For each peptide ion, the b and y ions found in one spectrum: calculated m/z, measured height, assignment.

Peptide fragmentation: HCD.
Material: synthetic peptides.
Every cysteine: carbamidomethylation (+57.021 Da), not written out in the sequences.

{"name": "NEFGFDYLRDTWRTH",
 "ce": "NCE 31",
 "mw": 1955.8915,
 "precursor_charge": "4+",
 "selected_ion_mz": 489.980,
 "mz_values": [129.066,156.077,244.093,257.124,300.156,350.680,391.161,413.226,416.548,454.890,486.244,503.913,522.920,542.786,571.943,599.305,624.318,681.831,700.353,755.365,783.876,815.379],
 "intensity_values": [1,23,17,2,1,8,3,3,14,10,6,18,28,15,5,4,44,100,3,22,56,1],
 "label": ["y2²⁺","y1","b2","y2","y4²⁺","y5²⁺","b3","y3","y9³⁺","y10³⁺","y7²⁺","y11³⁺","y12³⁺","y8²⁺","y13³⁺","y4","y9²⁺","y10²⁺","y5","y11²⁺","y12²⁺","y6"]}

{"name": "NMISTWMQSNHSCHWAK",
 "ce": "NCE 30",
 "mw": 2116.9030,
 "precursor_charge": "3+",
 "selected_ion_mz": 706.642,
 "mz_values": [147.113,218.150,246.091,359.175,404.229,541.288,563.746,693.296,786.335,788.351,836.859,864.374,880.375,925.410,936.917,1039.453,1126.485,1254.543,1385.584],
 "intensity_values": [10,9,53,28,13,6,3,28,28,12,27,5,100,10,69,7,17,7,8],
 "label": ["y1","y2","b2","b3","y3","y4","y9²⁺","y11²⁺","y12²⁺","y6","y13²⁺","b7","y14²⁺","y7","y15²⁺","y8","y9","y10","y11"]}

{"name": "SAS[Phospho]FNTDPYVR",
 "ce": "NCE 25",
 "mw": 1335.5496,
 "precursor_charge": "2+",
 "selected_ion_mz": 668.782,
 "mz_values": [159.076,175.119,274.187,326.075,432.714,437.251,506.248,534.303,587.186,589.748,649.330,750.378,803.261,864.421,1011.489,1178.488],
 "intensity_values": [11,18,5,9,4,3,3,100,5,3,34,53,6,64,20,7],
 "label": ["b2","y1","y2","b3","y7²⁺","y3","y8²⁺","y4","b5","y9²⁺","y5","y6","b7","y7","y8","y9"]}

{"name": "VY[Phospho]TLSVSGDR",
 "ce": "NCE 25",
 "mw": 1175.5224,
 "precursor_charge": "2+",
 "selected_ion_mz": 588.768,
 "mz_values": [175.119,343.105,347.167,434.199,444.153,533.268,539.234,557.237,620.300,644.269,733.384,743.338,834.432,1077.461],
 "intensity_values": [8,81,11,56,47,32,12,17,83,6,34,4,100,28],
 "label": ["y1","b2","y3","y4","b3","y5","y9²⁺","b4","y6","b5","y7","b6","y8","y9"]}

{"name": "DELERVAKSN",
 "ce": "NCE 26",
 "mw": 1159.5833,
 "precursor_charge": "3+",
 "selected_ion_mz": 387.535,
 "mz_values": [133.061,220.093,245.077,337.701,348.188,402.222,419.225,458.764,514.772,518.293,523.285,643.305],
 "intensity_values": [8,10,17,10,4,44,6,100,6,2,9,1],
 "label": ["y1","y2","b2","y6²⁺","y3","y7²⁺","y4","y8²⁺","b9²⁺","y5","y9²⁺","b5"]}

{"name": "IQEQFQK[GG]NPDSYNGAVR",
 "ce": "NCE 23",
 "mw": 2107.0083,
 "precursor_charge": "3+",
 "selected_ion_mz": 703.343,
 "mz_values": [175.119,242.150,274.187,371.193,402.246,489.736,499.251,508.762,516.289,546.757,565.783,614.309,646.320,667.826,671.823,679.352,715.339,731.855,766.384,774.378,796.871,805.390,869.419,881.411,882.403,933.940,978.464,997.969,1016.516,1092.507,1130.559,1334.645],
 "intensity_values": [5,53,3,17,9,82,15,6,16,15,21,3,18,18,8,17,5,16,35,15,10,29,15,12,3,100,92,9,10,19,20,3],
 "label": ["y1","b2","y2","b3","y4","y9²⁺","b4","b7²⁺","y5","y10²⁺","b8²⁺","b9²⁺","b5","y11²⁺","b10²⁺","y6","b11²⁺","y12²⁺","y7","b6","b12²⁺","y13²⁺","y14²⁺","y8","b14²⁺","y15²⁺","y9","y16²⁺","b7","y10","b8","y11"]}

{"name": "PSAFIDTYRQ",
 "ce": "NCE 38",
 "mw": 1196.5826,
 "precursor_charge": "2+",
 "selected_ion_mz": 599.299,
 "mz_values": [185.092,256.129,303.178,403.198,466.241,567.289,682.315,795.400,942.468,1013.505,1100.537],
 "intensity_values": [55,66,7,18,12,95,77,63,55,50,100],
 "label": ["b2","b3","y2","b4","y3","y4","y5","y6","y7","y8","y9"]}

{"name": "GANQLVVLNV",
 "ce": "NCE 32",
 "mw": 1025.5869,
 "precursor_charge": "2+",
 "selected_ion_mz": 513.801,
 "mz_values": [118.086,129.066,232.129,243.109,345.213,371.167,484.251,583.320,682.388],
 "intensity_values": [48,8,100,42,17,18,32,45,21],
 "label": ["y1","b2","y2","b3","y3","b4","b5","b6","b7"]}

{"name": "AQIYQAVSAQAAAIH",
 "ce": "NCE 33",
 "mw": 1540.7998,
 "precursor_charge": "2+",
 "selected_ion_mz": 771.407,
 "mz_values": [156.077,200.103,269.161,313.187,340.198,411.235,476.250,482.272,604.309,610.331,675.346,681.368,768.400,867.468,938.505,1066.564,1229.627,1342.711],
 "intensity_values": [22,100,10,32,10,8,8,7,2,4,4,6,16,11,13,5,8,2],
 "label": ["y1","b2","y2","b3","y3","y4","b4","y5","b5","y6","b6","y7","y8","y9","y10","y11","y12","y13"]}

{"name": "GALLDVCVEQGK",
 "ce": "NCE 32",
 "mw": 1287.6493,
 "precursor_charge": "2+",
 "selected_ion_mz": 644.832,
 "mz_values": [129.066,147.113,204.134,242.150,332.193,355.234,360.671,410.205,461.235,470.261,524.261,560.304,569.329,580.803,720.334,819.403,934.430,1047.514,1160.598],
 "intensity_values": [4,2,15,100,21,7,1,4,25,5,3,16,4,1,47,33,83,33,2],
 "label": ["b2","y1","y2","b3","y3","b4","y6²⁺","y7²⁺","y4","b5","y9²⁺","y5","b6","y10²⁺","y6","y7","y8","y9","y10"]}